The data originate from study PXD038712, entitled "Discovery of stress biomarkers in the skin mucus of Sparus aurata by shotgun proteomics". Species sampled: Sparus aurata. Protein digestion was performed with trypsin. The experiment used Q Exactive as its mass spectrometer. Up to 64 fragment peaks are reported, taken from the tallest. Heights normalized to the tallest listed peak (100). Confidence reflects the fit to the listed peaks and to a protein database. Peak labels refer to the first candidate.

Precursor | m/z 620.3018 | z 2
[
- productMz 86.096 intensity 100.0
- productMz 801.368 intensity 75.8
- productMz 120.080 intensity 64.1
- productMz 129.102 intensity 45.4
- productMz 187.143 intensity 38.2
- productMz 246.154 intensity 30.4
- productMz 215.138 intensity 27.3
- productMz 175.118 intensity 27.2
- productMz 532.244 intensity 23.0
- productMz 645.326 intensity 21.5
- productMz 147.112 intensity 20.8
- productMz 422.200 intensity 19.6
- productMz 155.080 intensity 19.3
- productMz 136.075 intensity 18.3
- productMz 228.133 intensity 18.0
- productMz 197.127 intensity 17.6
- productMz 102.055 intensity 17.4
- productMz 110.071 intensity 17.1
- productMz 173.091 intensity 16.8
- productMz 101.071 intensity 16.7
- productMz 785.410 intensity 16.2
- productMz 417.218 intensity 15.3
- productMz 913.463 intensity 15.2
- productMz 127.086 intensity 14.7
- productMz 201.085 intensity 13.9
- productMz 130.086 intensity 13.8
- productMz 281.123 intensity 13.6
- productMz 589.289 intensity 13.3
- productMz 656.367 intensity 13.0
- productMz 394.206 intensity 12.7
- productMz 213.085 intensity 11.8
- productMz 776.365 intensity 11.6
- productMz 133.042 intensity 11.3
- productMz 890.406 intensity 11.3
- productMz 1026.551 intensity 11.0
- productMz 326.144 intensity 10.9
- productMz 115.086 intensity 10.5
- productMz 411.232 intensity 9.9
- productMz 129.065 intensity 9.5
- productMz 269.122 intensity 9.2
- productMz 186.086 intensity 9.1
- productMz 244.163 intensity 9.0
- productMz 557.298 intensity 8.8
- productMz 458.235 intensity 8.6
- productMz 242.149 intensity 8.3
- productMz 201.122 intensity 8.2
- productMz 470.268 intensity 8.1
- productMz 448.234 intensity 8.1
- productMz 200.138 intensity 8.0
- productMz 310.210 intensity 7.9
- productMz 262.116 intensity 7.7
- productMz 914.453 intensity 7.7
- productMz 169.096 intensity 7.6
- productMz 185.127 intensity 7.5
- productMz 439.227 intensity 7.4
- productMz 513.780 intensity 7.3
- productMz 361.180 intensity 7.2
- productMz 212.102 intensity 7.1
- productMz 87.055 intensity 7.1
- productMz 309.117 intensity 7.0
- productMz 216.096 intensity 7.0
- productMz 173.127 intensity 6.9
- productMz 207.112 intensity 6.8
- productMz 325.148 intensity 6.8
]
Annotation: 86.096 = imm L/I, 87.055 = imm N, 127.086 = a2, 155.080 = b2, 175.118 = y1, 212.102 = b3, 246.154 = y2, 269.122 = internal PGN, 309.117 = b4-NH3, 326.144 = b4, 361.180 = y3, 411.232 = a5, 422.200 = b5-NH3, 439.227 = b5, 589.289 = y5, 801.368 = y7, 914.453 = y8
Sequences that fit: {"GPGNLPDIDDAR": 0.99}
Modified residues: none
Elemental formula: C51H82N16O20
Calculated mass: 1238.5891 Da
Precursor mass error: -0.1 ppm
Cleavages seen: 8 of 11
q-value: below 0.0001
Taxon: Sparus aurata
Precursor neutral mass: 1238.589 Da
Order not fixed by the main ion series: G1-P2, P6-D7, I8-D9
Looks chimeric with: ITLQEVVSHSK, 2+, precursor 620.85. Ions: 147.112 = y1, 215.138 = b2, 458.235 = y4, 557.298 = y5, 656.367 = y6, 785.410 = y7, 913.463 = y8, 1026.551 = y9